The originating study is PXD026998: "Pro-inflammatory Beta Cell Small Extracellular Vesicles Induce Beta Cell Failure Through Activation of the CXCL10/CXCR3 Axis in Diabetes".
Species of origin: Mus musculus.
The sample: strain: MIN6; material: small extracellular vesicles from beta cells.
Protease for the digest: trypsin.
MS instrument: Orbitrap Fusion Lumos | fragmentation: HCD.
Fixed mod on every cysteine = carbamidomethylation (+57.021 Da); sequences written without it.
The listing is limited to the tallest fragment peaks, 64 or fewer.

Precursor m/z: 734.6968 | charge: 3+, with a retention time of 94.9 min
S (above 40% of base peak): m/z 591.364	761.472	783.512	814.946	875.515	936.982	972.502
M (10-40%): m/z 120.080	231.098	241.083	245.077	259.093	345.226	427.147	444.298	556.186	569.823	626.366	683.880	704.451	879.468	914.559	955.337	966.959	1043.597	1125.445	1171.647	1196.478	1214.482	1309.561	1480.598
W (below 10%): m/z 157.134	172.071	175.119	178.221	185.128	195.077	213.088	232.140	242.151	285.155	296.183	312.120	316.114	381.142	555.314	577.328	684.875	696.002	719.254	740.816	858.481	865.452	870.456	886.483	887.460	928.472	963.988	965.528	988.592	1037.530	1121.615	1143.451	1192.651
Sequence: no peptide assigned